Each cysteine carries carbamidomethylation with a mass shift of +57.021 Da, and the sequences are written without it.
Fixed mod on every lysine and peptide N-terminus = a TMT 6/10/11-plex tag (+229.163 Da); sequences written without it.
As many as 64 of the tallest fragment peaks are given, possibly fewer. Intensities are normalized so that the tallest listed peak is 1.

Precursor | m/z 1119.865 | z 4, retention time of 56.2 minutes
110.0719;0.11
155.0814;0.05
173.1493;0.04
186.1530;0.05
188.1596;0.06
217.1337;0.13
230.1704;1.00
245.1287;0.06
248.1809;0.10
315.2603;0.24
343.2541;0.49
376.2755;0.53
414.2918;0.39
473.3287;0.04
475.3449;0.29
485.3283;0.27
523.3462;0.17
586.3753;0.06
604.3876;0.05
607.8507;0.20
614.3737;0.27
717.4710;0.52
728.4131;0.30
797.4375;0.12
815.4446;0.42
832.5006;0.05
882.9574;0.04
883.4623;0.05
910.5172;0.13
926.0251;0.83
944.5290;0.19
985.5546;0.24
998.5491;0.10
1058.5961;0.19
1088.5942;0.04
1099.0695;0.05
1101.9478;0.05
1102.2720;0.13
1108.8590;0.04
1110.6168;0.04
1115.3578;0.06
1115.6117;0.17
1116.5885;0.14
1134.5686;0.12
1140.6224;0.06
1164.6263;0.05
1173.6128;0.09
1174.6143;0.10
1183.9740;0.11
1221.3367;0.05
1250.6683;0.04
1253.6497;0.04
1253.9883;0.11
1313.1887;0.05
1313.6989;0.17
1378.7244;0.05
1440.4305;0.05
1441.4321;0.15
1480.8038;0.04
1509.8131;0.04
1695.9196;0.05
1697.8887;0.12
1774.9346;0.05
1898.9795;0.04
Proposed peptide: IAAENSIGMGPFVETPNALVIRDPITVPERPEDLEVK via the M+1 peak, 0.70; alternatively IAAENSIGMGPFVETPN(deam)ALVIRDPITVPERPEDLEVK, 0.15; alternatively another sequence or form, 0.15
The extra dalton could be deamidation or an isotope peak.
Species: Mus musculus
Peak annotations, assuming the first: 155.08 (internal-GP), 217.13 (internal-PF-CO), 230.17 (cleaved tag), 245.13 (internal-PF), 315.26 (a1), 343.25 (b1), 376.28 (y1), 414.29 (b2), 475.34 (y2), 485.33 (b3), 586.38 (y3-H2O), 604.39 (y3), 607.85 (y8++), 614.37 (b4), 717.47 (y4), 728.41 (b5), 797.44 (b6-H2O), 815.44 (b6), 832.50 (y5), 910.52 (y22+++), 926.03 (y14++), 985.55 (b8), 1058.60 (y7), 1088.59 (a9), 1115.36 (parent-NH3++++), 1115.61 (parent-NH3++++ M+1), 1116.59 (b9), 1173.61 (b10), 1174.61 (b10 M+1), 1253.65 (b33+++), 1253.99 (b33+++ M+1), 1313.19 (b23++), 1313.70 (b23++ M+1), 1509.81 (b27-NH3++)

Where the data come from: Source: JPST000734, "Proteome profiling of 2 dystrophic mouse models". The sample was sourced from Mus musculus. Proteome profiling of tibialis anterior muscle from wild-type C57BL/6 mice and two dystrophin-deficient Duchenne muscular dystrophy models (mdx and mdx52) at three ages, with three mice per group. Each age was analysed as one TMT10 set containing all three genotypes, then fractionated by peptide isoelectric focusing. Sample conditions: strain: C57BL/6 background; material: tibialis anterior muscle; health: mixed: healthy and Duchenne muscular dystrophy models; time: 80 weeks of age; multiplexed genotypes: wild type, mdx, mdx52 (3 mice each); fraction: IEF fraction 36. Digested with trypsin. Acquisition details: instrument Q Exactive, fragmentation HCD.